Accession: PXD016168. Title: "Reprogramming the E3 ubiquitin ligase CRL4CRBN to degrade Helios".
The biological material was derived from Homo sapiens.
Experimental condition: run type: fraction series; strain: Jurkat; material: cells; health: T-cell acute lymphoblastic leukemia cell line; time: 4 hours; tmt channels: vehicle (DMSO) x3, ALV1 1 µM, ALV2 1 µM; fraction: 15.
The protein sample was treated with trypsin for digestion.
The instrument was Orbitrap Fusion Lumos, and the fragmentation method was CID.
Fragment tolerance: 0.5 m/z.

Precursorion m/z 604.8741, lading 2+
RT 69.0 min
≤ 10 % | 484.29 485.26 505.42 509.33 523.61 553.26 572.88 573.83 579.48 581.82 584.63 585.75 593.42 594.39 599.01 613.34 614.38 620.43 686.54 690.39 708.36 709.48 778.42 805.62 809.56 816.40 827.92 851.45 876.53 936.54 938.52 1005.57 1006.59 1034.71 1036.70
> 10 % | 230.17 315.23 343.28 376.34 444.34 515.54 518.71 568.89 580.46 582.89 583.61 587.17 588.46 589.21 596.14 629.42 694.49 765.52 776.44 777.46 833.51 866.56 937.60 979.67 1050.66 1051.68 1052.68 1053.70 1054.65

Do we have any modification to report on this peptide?
Yes, it carries a TMT 6/10/11-plex tag on the N-terminus and a TMT 6/10/11-plex tag on K7.

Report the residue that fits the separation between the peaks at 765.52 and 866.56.
Gap 101.04: threonine (T), residue mass 101.05.

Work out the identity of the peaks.
315.23,a1
343.28,b1
376.34,y1
444.34,b2
505.42,y2-H2O
515.54,b3
580.46,y3
596.14,precursor-H2O²⁺
629.42,b4
686.54,b5
694.49,y4
765.52,y5
805.62,a6
833.51,b6
866.56,y6

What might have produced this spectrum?
#1 (tmt)-LTANGFK(tmt)	very strong

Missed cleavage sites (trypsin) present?
Zero.

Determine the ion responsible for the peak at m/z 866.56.
That peak, m/z 866.56, is y6: the last 6 residues (TANGFK), charge 1+.